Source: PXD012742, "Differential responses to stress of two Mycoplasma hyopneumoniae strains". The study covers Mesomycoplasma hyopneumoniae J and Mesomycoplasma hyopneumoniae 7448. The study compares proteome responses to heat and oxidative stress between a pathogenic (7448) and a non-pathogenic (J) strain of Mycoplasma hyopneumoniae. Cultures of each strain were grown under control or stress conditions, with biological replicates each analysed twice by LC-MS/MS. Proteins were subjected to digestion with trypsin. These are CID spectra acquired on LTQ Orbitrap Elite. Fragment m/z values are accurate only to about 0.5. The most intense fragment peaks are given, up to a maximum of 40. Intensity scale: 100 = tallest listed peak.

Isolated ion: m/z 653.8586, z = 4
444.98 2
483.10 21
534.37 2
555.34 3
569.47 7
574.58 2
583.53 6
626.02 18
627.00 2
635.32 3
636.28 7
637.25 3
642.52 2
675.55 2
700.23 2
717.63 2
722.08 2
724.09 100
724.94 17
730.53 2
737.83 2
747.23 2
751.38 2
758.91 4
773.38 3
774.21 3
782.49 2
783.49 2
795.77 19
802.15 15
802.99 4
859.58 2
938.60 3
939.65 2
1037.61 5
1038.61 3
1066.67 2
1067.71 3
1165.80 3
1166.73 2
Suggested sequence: VKPGMLGVN[Deamidated]IGVPVPREPFSFGGTR
Confidence: 0.40
Other candidates: VKPGMLGVNIGVPVPREPFSFGGTR via the M+1 peak (prob. 0.05)
The extra dalton could be deamidation or an isotope peak.
Measured neutral mass: 2611.405 Da
Marked peaks for the leading candidate:
483.10 → y(13)+++
626.02 → y(11)++
675.55 → y(12)++
724.09 → y(13)++
730.53 → b(15)++
773.38 → y(14)++
782.49 → b(8)
795.77 → y(23)+++
802.15 → y(15)++
1067.71 → b(11)